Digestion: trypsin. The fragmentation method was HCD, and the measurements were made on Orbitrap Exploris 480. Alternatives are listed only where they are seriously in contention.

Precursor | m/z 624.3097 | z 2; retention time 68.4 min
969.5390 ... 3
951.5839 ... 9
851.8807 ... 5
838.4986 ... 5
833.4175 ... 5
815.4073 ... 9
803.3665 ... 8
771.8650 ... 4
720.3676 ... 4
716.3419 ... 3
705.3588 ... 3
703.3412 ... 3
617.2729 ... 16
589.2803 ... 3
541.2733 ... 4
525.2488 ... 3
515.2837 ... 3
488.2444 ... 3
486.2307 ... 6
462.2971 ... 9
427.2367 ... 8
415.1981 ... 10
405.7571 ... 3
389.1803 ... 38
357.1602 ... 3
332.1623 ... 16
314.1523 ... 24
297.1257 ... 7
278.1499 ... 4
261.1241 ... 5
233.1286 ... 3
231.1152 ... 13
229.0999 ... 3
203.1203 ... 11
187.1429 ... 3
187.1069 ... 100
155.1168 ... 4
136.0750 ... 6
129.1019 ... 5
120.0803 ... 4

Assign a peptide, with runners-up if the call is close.
VMTIPYQPMPA
Confidence in the match: secure
Next best: none close

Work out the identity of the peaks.
187.1069 is y2, 415.1981 is y4, 803.3665 is y7, 231.1152 is b2, 332.1623 is b3, 705.3588 is b6, 833.4175 is b7, 314.1523 is b3-H2O, 427.2367 is b4-H2O, 815.4073 is b7-H2O, 203.1203 is a2, 229.0999 is int(PM), 233.1286 is int(PY-CO), 261.1241 is int(PY), 389.1803 is int(PYQ), 486.2307 is int(PYQP), 617.2729 is int(PYQPM), 136.0750 is immonium Y

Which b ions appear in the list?
b2, b3, b6 and b7.

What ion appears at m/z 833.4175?
Identity of m/z 833.4175: b7 - the first 7 residues (VMTIPYQ), charge 1+.

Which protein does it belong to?
Poly(rC)-binding protein 1 (PCBP1, Q15365), residues 178 to 188.